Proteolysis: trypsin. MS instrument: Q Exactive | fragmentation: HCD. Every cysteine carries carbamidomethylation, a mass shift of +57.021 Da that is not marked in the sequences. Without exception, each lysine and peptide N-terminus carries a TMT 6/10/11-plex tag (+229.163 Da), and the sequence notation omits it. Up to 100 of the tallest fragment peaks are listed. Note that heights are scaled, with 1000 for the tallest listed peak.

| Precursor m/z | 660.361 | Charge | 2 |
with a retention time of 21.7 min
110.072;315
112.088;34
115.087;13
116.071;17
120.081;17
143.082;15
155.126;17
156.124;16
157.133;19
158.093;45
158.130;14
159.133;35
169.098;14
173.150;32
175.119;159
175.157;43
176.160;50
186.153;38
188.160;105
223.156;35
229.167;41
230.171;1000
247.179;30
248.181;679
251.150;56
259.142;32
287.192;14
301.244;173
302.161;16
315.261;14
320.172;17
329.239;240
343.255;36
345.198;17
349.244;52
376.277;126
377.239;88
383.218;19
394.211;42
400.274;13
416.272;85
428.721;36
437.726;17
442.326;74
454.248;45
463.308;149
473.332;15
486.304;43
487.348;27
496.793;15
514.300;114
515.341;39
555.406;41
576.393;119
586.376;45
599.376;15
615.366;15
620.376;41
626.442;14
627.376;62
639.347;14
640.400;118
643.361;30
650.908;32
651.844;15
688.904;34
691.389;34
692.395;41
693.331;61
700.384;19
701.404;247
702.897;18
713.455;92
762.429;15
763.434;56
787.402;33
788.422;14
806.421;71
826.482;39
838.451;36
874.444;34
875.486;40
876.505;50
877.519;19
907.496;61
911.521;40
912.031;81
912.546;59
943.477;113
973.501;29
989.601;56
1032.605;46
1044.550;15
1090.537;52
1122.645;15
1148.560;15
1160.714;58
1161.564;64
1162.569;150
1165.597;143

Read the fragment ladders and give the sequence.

The neutral mass calculated from the precursor m/z 660.361 and charge 2+ is 1318.707 Da.

y-ion ladder, read starting at the C-terminus, from H2O plus a proton (19.018):
y1 175.119: +156.101 = R
y? 693.331: +518.212 = a gap of unknown composition
y? 806.421: +113.090 = L/I
y? 943.477: +137.056 = H
Remainder from the last y ion to MH+: 376.24 = F with the terminal +229.16

b ladder from the N-terminus, baseline proton = 1.007:
b1 377.239: +376.232 = F with the terminal +229.16
b2 514.300: +137.061 = H
b3 627.376: +113.076 = L/I
b4 787.402: +160.026 = C(+57.02)
b5 874.444: +87.042 = S
b6 973.501: +99.057 = V
b7 1044.550: +71.049 = A
Between the last b ion and the whole peptide (MH+ - H2O): 257.15 = maybe R + T; order not shown

Joining the ladders at b 1044.550 and y 175.119: 101.05 = T

For the matched peptide, FHLCSVATR, the calculated mass is 1318.702 Da. The masses do not tell L from I, so that choice is not read from the ladders.

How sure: 99%
Marked peaks:
  110.072 imm H
  112.088 imm R-17
  120.081 imm F
  158.093 y(1)-17
  175.119 y(1)
  230.171 cleaved tag
  259.142 y(2)-17
  349.244 a(1)
  377.239 b(1)
  394.211 b(4)(2+)
  428.721 b(5)-18(2+)
  437.726 b(5)(2+)
  486.304 a(2)
  514.300 b(2)
  599.376 a(3)
  627.376 b(3)
  651.844 parent-17(2+)
  693.331 y(6)
  787.402 b(4)
  788.422 y(7)-18
  806.421 y(7)
  874.444 b(5)
  943.477 y(8)
  973.501 b(6)
  1044.550 b(7)
Apparently also in the isolation window: VLIASNNK (2+, m/z 658.92): y(1) 376.277, b(2) 442.326, b(3) 555.406, b(4) 626.442, y(4) 691.389, y(5) 762.429